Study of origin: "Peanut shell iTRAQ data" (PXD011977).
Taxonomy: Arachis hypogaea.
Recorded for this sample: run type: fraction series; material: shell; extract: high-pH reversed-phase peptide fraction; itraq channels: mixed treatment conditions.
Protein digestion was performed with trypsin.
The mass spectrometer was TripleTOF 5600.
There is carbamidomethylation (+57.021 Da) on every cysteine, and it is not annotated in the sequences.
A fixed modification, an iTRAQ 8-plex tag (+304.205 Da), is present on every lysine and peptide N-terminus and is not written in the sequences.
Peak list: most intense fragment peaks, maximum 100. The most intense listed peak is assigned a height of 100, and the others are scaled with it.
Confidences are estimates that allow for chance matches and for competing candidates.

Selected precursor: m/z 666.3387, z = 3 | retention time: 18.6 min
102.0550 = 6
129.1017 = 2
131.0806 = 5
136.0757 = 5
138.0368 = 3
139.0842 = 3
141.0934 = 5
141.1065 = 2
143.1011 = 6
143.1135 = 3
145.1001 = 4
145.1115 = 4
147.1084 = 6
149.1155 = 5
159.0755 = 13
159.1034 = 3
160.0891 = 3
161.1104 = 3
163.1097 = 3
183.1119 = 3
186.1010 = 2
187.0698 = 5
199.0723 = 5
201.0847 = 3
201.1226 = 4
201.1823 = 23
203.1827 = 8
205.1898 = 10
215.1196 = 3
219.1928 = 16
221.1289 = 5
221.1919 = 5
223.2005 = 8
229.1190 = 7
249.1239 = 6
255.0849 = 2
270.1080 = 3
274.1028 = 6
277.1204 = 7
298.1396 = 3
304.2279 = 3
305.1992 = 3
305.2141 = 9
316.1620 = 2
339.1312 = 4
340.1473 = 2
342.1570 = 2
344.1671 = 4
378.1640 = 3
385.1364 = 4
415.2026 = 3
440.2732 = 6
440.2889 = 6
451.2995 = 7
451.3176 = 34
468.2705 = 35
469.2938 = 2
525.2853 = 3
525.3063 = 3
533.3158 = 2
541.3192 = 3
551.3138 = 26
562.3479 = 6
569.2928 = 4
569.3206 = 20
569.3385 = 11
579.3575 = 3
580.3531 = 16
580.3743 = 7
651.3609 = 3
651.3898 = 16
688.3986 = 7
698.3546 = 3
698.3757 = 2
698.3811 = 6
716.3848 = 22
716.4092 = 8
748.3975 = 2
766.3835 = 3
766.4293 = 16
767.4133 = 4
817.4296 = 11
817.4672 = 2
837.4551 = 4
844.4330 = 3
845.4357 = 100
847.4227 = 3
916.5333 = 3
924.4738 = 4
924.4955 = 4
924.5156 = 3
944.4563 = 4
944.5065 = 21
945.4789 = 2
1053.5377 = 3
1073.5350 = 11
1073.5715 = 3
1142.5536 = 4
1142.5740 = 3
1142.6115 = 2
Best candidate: YTFEVESADAEK - 99%
PTMs: only the fixed ones
Share of listed intensity explained: 60%
Backbone bonds with an ion: 11 of 11
Neutral mass: 1995.994 Da
Residues the ladder does not order: none
Ion assignments: y1 = 451.3176, y2 = 580.3531, y3 = 651.3898, y4 = 766.4293, y5 = 837.4551, y6 = 924.4955, y7 = 1053.5377, b1 = 468.2705, b2 = 569.3206, b3 = 716.3848, b4 = 845.4357, b5 = 944.5065, b6 = 1073.5350, y2-H2O = 562.3479, y4-H2O = 748.3975, b2-H2O = 551.3138, b3-H2O = 698.3811, b7-H2O = 1142.5740, a1 = 440.2732, a2 = 541.3192, a3 = 688.3986, a4 = 817.4296, internal-SA-CO = 131.0806, internal-SA = 159.0755, internal-AD = 187.0698, internal-AE = 201.0847, internal-EV-CO = 201.1226, internal-TF-CO = 221.1289, internal-EV = 229.1190, internal-TF = 249.1239, internal-SAD = 274.1028, internal-TFE = 378.1640, Imm-E = 102.0550, Imm-Y = 136.0757